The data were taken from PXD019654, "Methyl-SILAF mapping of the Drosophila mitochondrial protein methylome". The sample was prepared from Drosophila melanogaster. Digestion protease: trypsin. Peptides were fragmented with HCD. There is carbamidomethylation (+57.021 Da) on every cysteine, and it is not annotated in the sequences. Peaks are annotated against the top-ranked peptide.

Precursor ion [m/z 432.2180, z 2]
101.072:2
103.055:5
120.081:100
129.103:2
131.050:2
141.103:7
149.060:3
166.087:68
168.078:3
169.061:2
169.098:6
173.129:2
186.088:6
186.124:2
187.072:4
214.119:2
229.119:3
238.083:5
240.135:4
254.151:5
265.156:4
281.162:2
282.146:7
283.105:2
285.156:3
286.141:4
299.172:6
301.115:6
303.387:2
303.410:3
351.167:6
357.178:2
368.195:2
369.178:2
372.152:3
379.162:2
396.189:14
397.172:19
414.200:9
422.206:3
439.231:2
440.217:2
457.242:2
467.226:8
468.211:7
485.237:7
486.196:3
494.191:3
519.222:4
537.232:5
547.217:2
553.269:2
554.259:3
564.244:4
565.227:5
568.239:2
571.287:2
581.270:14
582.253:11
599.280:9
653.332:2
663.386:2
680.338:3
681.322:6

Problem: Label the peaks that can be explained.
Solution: y1 = 166.087 | y2 = 265.156 | b2 = 186.088 | b3 = 299.172 | b4 = 414.200 | b5 = 485.237 | b6 = 599.280 | b2-18 = 168.078 | b2-17 = 169.061 | b3-18 = 281.162 | b3-17 = 282.146 | b4-18 = 396.189 | b4-17 = 397.172 | b5-18 = 467.226 | b5-17 = 468.211 | b6-18 = 581.270 | b6-17 = 582.253 | b7-18 = 680.338 | b7-17 = 681.322 | a1 = 101.072 | a5 = 457.242 | a6 = 571.287 | int NV-28 = 186.124 | int DA = 187.072 | int NV = 214.119 | int LD = 229.119 | int ANV = 285.156 | int GLD = 286.141 | int DAN = 301.115 | int GLDA = 357.178 | imm. F = 120.081

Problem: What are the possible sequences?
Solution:
1. QGLDANVF (99%)

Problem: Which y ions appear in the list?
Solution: y1 and y2.

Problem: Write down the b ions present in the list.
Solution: b2, b3, b4, b5 and b6.

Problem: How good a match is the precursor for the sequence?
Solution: The m/z should be 432.2165 in theory, so the error is +3.4 ppm.